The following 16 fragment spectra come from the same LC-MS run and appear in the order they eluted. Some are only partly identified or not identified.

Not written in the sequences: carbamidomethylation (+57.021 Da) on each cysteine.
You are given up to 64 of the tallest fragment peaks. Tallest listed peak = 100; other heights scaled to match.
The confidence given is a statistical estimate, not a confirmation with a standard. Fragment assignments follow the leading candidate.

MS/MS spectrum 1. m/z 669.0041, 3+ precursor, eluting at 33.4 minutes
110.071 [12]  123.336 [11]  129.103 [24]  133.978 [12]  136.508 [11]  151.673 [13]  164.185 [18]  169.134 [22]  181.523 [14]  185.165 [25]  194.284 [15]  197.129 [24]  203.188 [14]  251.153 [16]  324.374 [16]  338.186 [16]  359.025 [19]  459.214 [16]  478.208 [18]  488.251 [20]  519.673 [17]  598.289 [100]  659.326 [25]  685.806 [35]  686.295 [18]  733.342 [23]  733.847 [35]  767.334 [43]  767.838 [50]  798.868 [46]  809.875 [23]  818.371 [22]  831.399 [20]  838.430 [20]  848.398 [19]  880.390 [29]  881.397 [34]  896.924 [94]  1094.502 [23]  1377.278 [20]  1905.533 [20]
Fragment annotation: 110.071 is immonium H, 129.103 is y1-H2O, 185.165 is a2, 488.251 is y8++, 598.289 is y15+++, 733.342 is y12++, 733.847 is y12++ 13C, 798.868 is y13++, 838.430 is y7, 848.398 is y14++, 896.924 is y15++
First choice: VLPVMHESHHAQSEYIK
Posterior probability: 0.90
Other contenders: none found

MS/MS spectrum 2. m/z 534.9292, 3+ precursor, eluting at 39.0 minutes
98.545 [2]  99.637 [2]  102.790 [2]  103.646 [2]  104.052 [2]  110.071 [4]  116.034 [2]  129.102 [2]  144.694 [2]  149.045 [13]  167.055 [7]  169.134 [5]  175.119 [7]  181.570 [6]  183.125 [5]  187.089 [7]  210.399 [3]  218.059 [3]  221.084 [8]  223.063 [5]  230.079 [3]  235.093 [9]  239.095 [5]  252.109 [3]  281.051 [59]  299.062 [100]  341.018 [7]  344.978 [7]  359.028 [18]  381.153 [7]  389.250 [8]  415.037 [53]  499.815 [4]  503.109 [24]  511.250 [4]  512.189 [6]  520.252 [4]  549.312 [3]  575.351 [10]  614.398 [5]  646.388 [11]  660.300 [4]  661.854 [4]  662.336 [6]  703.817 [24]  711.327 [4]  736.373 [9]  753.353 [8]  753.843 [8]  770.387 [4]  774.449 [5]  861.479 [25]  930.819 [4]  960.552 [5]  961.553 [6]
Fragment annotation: 104.052 is immonium M, 110.071 is immonium H, 175.119 is y1, 235.093 is a2, 389.250 is y3, 549.312 is y10++, 575.351 is y5, 646.388 is y6, 662.336 is y12-NH3++, 736.373 is y13++, 774.449 is y7, 861.479 is y8, 960.552 is y9, 961.553 is y9 13C
First choice: MMENHVSQASVTIR
Posterior probability: 0.99
Other contenders: none found

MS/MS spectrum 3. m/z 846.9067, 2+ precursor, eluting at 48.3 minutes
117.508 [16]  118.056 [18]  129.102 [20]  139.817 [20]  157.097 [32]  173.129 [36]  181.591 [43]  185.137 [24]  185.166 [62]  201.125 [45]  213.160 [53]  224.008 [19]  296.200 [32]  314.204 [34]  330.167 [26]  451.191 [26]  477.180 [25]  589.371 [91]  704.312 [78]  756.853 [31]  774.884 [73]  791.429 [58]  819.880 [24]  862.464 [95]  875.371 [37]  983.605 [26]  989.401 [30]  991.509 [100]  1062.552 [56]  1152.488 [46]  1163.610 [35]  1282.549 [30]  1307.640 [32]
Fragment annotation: 173.129 is internal-LS-CO, 201.125 is internal-LS, 330.167 is internal-DTL, 589.371 is y5, 774.884 is y16++, 791.429 is y7, 862.464 is y8, 989.401 is b12, 991.509 is y9, 1062.552 is y10, 1163.610 is y11, 1307.640 is y13
First choice: GSPSGGSTAEASDTLSIR
Posterior probability: 0.99
Other contenders: none found

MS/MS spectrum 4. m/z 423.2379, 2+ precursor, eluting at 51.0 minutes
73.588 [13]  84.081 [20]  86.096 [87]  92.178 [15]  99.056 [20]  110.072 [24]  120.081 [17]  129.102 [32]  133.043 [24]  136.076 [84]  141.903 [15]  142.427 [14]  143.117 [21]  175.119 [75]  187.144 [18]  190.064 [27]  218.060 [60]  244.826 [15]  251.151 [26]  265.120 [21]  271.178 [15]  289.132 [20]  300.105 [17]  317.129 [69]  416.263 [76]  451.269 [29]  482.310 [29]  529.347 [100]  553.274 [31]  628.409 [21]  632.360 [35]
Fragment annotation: 86.096 is immonium L/I, 133.043 is a1, 175.119 is y1, 190.064 is a2, 218.060 is b2, 271.178 is y2-NH3, 289.132 is a3, 317.129 is b3, 416.263 is y4, 529.347 is y5
First choice: CGVLGALR
Posterior probability: 0.99
Other contenders: none found

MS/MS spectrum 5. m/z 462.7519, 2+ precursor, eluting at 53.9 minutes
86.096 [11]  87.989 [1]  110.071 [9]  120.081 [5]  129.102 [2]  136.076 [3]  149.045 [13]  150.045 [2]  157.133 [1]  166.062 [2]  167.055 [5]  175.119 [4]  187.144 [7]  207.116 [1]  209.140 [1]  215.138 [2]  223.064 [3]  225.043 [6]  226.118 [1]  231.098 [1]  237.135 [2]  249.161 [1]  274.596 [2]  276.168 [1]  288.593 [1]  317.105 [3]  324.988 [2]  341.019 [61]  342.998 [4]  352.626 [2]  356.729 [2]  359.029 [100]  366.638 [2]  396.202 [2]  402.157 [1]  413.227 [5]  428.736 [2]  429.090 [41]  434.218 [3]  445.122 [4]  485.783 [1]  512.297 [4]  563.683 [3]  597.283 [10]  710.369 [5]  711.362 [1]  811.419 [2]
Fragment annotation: 86.096 is immonium L/I, 136.076 is immonium Y, 175.119 is y1, 187.144 is a2, 215.138 is b2, 434.218 is y3, 597.283 is y4, 710.369 is y5, 811.419 is y6
First choice: LTIYVCR
Posterior probability: 0.90
Other contenders: none found

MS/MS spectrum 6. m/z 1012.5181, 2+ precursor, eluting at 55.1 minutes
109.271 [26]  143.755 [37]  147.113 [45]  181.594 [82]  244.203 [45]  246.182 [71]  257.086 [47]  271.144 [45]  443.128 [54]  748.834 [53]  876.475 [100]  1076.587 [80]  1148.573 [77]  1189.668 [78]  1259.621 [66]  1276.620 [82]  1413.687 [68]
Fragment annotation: 147.113 is y1, 246.182 is y2, 271.144 is internal-AAGA, 876.475 is b9, 1076.587 is b11, 1148.573 is y10, 1189.668 is b12, 1276.620 is y11, 1413.687 is y12
First choice: VAAGAQIHQSLLCDNAEVK
Posterior probability: 0.90
Other contenders: none found

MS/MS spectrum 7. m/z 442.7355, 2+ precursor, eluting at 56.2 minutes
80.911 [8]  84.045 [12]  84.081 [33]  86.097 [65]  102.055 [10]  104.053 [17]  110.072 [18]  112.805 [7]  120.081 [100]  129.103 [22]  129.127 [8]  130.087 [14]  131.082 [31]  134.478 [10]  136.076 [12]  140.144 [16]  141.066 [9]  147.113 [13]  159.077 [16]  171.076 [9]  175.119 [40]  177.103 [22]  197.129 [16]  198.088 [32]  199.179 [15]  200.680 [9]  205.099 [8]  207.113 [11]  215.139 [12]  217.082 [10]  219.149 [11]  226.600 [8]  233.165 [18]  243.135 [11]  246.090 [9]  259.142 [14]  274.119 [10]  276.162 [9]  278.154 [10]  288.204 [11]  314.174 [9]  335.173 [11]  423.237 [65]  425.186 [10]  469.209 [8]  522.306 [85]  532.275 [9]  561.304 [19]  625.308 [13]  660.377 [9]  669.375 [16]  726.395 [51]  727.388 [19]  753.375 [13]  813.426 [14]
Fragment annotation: 120.081 is immonium F, 131.082 is a2, 141.066 is b2-H2O, 159.077 is b2, 175.119 is y1, 177.103 is internal-GF-CO, 198.088 is b3-H2O, 205.099 is internal-GF, 259.142 is y2-NH3, 423.237 is y3, 522.306 is y4, 669.375 is y5, 726.395 is y6, 813.426 is y7
First choice: ASGFVFTR
Posterior probability: 0.99
Other contenders: none found

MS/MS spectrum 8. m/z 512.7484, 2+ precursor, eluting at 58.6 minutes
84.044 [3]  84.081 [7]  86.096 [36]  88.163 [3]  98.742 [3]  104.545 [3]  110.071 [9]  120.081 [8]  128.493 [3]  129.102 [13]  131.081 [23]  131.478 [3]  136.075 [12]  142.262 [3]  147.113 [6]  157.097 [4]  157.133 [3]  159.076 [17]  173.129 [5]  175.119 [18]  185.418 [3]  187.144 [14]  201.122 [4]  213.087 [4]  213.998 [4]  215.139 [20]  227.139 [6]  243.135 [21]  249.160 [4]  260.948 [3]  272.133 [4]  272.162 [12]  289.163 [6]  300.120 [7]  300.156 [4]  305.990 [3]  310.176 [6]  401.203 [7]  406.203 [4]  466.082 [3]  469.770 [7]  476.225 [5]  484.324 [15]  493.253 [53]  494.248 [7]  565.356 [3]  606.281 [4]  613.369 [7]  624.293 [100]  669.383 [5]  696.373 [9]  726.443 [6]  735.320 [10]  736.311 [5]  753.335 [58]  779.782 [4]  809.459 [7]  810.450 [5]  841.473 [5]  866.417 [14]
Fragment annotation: 84.044 is immonium E-H2O, 86.096 is immonium L/I, 120.081 is immonium F, 131.081 is a2, 159.076 is b2, 175.119 is y1, 215.139 is internal-LE-CO, 243.135 is internal-LE, 272.133 is y2-NH3, 272.162 is b3, 289.163 is y2, 401.203 is b4, 476.225 is y4-NH3, 493.253 is y4, 624.293 is y5, 735.320 is y6-H2O, 736.311 is y6-NH3, 753.335 is y6, 866.417 is y7
First choice: SALEMGFNR
Posterior probability: 0.99
Other contenders: none found

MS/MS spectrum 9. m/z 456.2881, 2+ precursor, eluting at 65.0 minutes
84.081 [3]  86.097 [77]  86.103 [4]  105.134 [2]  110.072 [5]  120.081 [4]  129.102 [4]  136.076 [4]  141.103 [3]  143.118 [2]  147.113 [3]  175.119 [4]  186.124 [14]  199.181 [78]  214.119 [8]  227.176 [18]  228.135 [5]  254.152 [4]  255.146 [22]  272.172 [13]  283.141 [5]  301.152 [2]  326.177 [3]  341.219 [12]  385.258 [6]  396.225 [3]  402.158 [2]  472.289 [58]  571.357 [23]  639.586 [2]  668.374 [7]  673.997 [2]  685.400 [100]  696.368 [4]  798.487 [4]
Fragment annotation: 84.081 is immonium K-NH3, 129.102 is y1-H2O, 147.113 is y1, 186.124 is b2, 341.219 is y3, 571.357 is b5
First choice: KGKEKPPK
Posterior probability: 0.80
Other contenders: something unlisted - 0.20

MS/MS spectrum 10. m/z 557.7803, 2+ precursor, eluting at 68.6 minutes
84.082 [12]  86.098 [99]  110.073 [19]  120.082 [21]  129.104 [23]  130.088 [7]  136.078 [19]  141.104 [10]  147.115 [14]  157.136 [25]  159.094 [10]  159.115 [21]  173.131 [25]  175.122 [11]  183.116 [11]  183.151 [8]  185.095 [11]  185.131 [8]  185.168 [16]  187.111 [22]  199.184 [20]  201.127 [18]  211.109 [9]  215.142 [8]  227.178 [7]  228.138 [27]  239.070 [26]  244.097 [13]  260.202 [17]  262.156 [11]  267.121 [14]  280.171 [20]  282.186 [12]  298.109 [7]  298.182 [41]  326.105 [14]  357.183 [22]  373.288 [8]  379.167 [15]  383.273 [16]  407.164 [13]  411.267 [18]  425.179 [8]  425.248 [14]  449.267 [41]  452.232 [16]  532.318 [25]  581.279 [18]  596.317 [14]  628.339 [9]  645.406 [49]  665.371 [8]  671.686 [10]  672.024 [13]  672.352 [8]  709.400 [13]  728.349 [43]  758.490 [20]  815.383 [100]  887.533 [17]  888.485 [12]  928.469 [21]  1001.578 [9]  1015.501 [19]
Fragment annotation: 86.098 is immonium L/I, 120.082 is immonium F, 136.078 is immonium Y, 159.115 is a2, 175.122 is y1, 187.111 is b2, 282.186 is b3-H2O, 407.164 is internal-ENY, 452.232 is y3, 581.279 is y4, 728.349 is y5, 815.383 is y6, 928.469 is y7, 1015.501 is y8
First choice: VSISFENYR
Posterior probability: 0.99
Other contenders: none found
Apparently also in the isolation window: INEILSNALK/2 at m/z 557.83, with 147.115 is y1, 228.138 is b2, 260.202 is y2, 357.183 is b3, 532.318 is y5, 645.406 is y6, 758.490 is y7, 887.533 is y8, 1001.578 is y9

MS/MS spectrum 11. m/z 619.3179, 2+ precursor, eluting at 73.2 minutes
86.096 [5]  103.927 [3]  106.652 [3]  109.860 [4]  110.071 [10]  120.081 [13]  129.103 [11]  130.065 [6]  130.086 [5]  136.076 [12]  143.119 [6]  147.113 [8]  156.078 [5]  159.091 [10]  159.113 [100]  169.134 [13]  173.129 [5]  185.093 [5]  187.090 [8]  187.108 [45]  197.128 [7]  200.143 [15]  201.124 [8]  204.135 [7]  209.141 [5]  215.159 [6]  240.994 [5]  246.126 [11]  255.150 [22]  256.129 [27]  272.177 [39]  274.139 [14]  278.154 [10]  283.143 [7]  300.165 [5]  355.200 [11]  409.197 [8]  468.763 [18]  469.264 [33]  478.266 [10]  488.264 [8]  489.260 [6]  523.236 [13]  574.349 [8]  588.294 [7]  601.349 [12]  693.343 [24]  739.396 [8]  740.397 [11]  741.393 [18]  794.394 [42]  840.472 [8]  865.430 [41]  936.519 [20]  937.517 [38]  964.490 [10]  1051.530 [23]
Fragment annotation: 86.096 is immonium L/I, 129.103 is y1-H2O, 130.086 is y1-NH3, 147.113 is y1, 159.113 is a2, 187.108 is b2, 256.129 is b3-H2O, 274.139 is b3, 278.154 is y2, 355.200 is b4-H2O, 409.197 is y3, 523.236 is y4, 693.343 is y6, 794.394 is y7, 865.430 is y8, 964.490 is y9, 1051.530 is y10
First choice: SVSVATGLNMMK
Posterior probability: 0.99
Other contenders: none found

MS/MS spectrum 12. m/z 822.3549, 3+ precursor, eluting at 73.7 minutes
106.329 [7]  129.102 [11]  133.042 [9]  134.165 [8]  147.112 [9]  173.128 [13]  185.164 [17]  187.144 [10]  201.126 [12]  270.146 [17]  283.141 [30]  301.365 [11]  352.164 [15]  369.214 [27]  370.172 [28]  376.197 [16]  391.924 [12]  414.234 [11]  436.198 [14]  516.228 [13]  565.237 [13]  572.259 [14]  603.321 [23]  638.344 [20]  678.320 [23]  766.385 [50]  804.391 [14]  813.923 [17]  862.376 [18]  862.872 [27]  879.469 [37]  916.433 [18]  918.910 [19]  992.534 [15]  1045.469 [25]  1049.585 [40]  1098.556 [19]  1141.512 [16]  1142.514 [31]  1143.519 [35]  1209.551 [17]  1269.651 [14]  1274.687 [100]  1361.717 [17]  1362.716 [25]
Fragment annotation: 133.042 is immonium C(cam), 436.198 is y3, 565.237 is y4, 678.320 is y5, 862.376 is y14++, 862.872 is y14++ 13C, 916.433 is y7, 918.910 is y15++, 1045.469 is y8
First choice: YGCTFIGNQDTYETHLETCR
Posterior probability: 0.90
Other contenders: none found

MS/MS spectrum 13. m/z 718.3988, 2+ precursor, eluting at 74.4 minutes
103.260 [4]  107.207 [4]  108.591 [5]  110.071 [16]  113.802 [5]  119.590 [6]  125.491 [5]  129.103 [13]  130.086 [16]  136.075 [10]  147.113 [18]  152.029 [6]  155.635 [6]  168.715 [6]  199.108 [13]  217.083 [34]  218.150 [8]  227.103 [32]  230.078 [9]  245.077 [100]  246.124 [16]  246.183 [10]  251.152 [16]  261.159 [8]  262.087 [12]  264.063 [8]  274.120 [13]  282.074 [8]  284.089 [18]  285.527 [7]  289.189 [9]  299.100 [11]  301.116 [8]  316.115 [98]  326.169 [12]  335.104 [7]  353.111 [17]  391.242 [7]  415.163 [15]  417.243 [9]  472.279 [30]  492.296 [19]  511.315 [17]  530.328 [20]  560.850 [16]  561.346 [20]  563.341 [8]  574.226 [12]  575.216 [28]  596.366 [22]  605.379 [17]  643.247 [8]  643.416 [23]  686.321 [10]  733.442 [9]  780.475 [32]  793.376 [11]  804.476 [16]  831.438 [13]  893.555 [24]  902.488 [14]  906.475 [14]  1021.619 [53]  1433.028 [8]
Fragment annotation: 110.071 is immonium H, 129.103 is y1-H2O, 130.086 is y1-NH3, 147.113 is y1, 217.083 is a2, 218.150 is y2, 245.077 is b2, 251.152 is internal-LH, 289.189 is y3, 316.115 is b3, 417.243 is y4, 492.296 is internal-HLIQ, 511.315 is y10++, 530.328 is y5, 560.850 is y11++, 561.346 is y11++ 13C, 596.366 is y12++, 643.416 is y6, 780.475 is y7, 793.376 is b8, 893.555 is y8, 906.475 is b9, 1021.619 is y10
First choice: DEAVGALHLIQAAK
Posterior probability: 0.99
Other contenders: none found

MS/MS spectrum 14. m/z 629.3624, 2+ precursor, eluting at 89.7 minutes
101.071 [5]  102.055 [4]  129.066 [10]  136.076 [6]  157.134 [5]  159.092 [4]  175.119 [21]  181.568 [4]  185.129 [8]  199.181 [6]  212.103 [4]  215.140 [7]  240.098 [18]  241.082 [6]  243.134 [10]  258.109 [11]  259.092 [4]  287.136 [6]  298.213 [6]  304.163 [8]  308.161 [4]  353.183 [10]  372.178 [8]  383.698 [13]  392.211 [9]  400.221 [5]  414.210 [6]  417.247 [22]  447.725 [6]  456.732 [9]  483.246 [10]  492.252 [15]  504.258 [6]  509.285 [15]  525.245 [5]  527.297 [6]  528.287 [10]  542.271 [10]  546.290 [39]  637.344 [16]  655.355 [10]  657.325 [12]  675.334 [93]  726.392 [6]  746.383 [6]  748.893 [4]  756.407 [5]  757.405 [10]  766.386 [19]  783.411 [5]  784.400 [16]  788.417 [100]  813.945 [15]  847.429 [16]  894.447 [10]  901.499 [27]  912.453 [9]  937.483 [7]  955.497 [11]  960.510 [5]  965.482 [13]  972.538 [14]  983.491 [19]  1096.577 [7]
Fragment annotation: 101.071 is immonium Q, 102.055 is immonium E, 157.134 is a2, 175.119 is y1, 185.129 is b2, 298.213 is b3, 504.258 is y4, 746.383 is y6, 847.429 is y7, 960.510 is y8
First choice: LALLTELSQNR
Posterior probability: 0.90
Other contenders: none found
Apparently also in the isolation window: EQLRQEQALLEEIER/3 at m/z 628.67, with 258.109 is b2, 304.163 is y2, 417.247 is y3, 527.297 is b4, 546.290 is y4, 655.355 is b5, 675.334 is y5, 784.400 is b6, 788.417 is y6, 901.499 is y7, 912.453 is b7, 972.538 is y8, 983.491 is b8, 1096.577 is b9

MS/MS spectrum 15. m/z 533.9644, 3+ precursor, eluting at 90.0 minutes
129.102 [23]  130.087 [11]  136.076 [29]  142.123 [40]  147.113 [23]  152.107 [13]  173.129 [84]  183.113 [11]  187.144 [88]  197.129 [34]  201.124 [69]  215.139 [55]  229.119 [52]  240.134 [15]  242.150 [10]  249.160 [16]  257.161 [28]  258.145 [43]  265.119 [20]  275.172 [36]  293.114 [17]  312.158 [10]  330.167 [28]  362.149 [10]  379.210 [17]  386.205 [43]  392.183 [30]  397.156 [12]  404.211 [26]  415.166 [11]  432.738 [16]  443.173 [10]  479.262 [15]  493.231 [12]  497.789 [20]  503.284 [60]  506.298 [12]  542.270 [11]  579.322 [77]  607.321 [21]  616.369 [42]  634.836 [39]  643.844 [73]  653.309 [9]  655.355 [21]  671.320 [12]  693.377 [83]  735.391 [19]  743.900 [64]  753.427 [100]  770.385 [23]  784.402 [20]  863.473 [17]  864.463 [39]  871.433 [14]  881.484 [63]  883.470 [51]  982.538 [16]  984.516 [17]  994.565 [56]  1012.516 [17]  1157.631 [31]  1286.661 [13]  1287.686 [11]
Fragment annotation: 129.102 is y1-H2O, 130.087 is y1-NH3, 136.076 is immonium Y, 147.113 is y1, 173.129 is internal-TV-CO, 183.113 is internal-TV-H2O, 187.144 is a2, 197.129 is b2-H2O, 201.124 is internal-TV, 215.139 is b2, 229.119 is internal-VE, 242.150 is internal-LQ, 257.161 is y2-H2O, 258.145 is y2-NH3, 265.119 is internal-EY-CO, 275.172 is y2, 293.114 is internal-EY, 312.158 is internal-TVE-H2O, 330.167 is internal-TVE, 379.210 is internal-LQH, 386.205 is y3-H2O, 392.183 is internal-VEY, 404.211 is y3, 432.738 is y7-NH3++, 479.262 is internal-HIVE, 493.231 is internal-TVEY, 497.789 is y8++, 503.284 is y4, 542.270 is internal-YLQH, 579.322 is y9++, 616.369 is y5, 634.836 is y10-H2O++, 643.844 is y10++, 693.377 is y11++, 735.391 is y12-NH3++, 743.900 is y12++, 753.427 is y6, 863.473 is y7-H2O, 864.463 is y7-NH3, 881.484 is y7, 984.516 is b8, 994.565 is y8, 1157.631 is y9
First choice: ITVEYLQHIVEQK
Posterior probability: 0.99
Other contenders: none found

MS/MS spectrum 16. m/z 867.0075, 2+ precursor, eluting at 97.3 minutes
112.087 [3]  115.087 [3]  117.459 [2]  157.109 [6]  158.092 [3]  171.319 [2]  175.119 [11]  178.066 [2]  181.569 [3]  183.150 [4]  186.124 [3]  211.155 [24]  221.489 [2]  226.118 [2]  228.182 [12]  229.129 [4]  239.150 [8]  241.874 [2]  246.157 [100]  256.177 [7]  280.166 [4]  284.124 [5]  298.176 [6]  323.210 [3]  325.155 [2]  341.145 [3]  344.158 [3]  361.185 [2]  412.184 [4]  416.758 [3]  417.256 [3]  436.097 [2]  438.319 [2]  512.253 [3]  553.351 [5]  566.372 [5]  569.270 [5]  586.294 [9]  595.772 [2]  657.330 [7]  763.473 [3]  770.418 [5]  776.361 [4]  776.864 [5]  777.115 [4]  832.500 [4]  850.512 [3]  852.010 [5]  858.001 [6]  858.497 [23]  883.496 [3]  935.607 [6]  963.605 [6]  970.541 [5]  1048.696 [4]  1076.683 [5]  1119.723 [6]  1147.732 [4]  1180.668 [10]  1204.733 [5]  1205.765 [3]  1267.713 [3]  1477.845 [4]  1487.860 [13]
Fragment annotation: 112.087 is immonium R-NH3, 157.109 is y1-H2O, 158.092 is y1-NH3, 175.119 is y1, 226.118 is internal-AGP, 228.182 is a2, 229.129 is y2-NH3, 239.150 is b2-NH3, 246.157 is y2, 256.177 is b2, 280.166 is internal-PLS-H2O, 284.124 is internal-PAD, 298.176 is internal-PLS, 341.145 is internal-GPAD, 344.158 is y3-NH3, 361.185 is y3, 416.758 is b8-H2O++, 417.256 is b8-H2O++ 13C, 512.253 is y5-NH3, 553.351 is b5, 569.270 is y6-NH3, 586.294 is y6, 657.330 is y7, 763.473 is b7, 770.418 is y8, 832.500 is b8-H2O, 850.512 is b8, 858.001 is p-H2O++, 858.497 is p-NH3++, 883.496 is y9, 935.607 is a9, 963.605 is b9, 970.541 is y10, 1048.696 is a10, 1076.683 is b10, 1119.723 is a11, 1147.732 is b11, 1180.668 is y12, 1204.733 is b12, 1267.713 is y13, 1477.845 is y15, 1487.860 is b15
First choice: RVPLSPLSLLAGPADAR
Posterior probability: 0.99
Other contenders: none found

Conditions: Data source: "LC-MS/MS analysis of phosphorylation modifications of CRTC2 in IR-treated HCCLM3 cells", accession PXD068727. The specimen is from Homo sapiens. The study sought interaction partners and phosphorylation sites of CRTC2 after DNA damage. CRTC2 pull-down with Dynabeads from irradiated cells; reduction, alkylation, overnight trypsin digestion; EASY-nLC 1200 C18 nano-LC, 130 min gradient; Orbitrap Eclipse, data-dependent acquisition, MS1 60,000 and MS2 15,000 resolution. Sample details: strain: HCCLM3; material: cells; treatment: ionizing irradiation; extract: CRTC2 pull-down, tryptic digest. Digestion of the proteins employed trypsin. Mass spectrometer: Orbitrap Eclipse. Fragmentation method: HCD.